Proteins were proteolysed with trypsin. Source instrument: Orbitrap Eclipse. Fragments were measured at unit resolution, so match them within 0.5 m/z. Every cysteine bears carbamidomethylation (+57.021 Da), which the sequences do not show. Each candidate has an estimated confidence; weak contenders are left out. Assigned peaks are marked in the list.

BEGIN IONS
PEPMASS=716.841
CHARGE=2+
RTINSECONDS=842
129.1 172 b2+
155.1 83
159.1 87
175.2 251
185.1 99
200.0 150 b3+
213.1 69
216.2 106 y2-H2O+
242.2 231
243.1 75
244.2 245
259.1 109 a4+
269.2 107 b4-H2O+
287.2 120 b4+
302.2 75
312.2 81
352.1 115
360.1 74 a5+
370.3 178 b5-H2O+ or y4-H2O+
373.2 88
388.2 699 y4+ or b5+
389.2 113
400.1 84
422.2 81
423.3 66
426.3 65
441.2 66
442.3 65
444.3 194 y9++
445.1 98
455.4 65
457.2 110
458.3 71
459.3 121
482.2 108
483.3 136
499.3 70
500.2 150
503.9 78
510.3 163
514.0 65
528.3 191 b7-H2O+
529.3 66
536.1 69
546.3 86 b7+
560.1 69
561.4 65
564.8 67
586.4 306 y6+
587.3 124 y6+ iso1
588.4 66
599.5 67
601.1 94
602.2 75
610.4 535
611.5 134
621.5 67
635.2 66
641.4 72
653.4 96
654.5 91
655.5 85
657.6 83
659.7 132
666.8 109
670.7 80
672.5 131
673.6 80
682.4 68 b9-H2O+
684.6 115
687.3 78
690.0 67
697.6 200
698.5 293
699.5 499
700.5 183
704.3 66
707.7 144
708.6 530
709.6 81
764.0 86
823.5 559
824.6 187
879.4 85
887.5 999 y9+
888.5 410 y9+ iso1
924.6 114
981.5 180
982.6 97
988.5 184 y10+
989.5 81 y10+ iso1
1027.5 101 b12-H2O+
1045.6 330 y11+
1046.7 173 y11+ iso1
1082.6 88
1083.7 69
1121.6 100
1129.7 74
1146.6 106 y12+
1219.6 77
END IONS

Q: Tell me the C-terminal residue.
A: K, that is, lysine.

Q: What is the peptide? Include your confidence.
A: AGASTGTPGM(ox)PTPGSK, probability 0.99